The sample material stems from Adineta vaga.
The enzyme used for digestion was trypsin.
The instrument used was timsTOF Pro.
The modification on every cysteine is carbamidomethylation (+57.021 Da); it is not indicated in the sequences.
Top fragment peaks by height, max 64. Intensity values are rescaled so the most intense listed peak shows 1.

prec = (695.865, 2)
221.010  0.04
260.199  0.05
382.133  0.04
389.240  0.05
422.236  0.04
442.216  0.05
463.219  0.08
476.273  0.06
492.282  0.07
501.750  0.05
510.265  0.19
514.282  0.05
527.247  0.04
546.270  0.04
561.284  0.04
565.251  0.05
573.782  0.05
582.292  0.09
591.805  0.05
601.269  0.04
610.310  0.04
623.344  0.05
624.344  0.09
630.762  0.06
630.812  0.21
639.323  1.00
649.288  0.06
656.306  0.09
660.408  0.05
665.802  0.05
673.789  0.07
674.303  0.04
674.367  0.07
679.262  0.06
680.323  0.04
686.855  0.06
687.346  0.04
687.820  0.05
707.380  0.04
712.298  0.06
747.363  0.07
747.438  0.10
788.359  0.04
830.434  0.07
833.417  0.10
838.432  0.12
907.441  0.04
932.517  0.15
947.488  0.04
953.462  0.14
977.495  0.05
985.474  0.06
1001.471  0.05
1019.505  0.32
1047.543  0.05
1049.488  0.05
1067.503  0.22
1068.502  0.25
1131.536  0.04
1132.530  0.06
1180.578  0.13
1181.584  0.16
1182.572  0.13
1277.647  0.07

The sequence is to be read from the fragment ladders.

A precursor at m/z 695.865 with charge 2+ means a neutral mass of 1389.715 Da.

y series, C-terminal end first, starting from the mass of water plus a proton (19.018):
y2 260.199: +241.181 = tentatively K + L/I, order unknown
y3 389.240: +129.041 = E
y4 476.273: +87.033 = S
y5 623.344: +147.071 = F
y7 838.432: +215.088 = tentatively N + T, or Q + S, order unknown
y8 953.462: +115.030 = D
y9 1067.503: +114.041 = N
y10 1180.578: +113.075 = L/I
y11 1277.647: +97.069 = P
Mass difference, last y ion to MH+: 113.08 = L/I

The steps fix LPLND[gap 215.088]FSE[gap 241.181], where a mass stands for residues that they leave open. Mass does not tell L from I, so L stands for either.

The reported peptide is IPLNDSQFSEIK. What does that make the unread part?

- SQ: calculated 215.091, observed 215.088
- IK: calculated 241.179, observed 241.181
Whole peptide: calculated 1389.714 Da, measured 1389.715.

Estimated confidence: firm, 99%
Marked peaks: [(260.199, "y2 +IK"), (389.240, "y3 +E"), (476.273, "y4 +S"), (623.344, "y5 +F"), (838.432, "y7 +SQ"), (953.462, "y8 +D"), (1067.503, "y9 +N"), (1180.578, "y10 +L"), (1277.647, "y11 +P"), (639.323, "y11^2"), (1131.536, "b10"), (1049.488, "y9-H2O"), (582.292, "y10-NH3^2"), (630.812, "y11-NH3^2"), (985.474, "b9-NH3"), (686.855, "precursor-H2O^2"), (687.346, "precursor-NH3^2"), (527.247, "PLNDS internal"), (1068.502, "y9 13C"), (1181.584, "y10 13C")]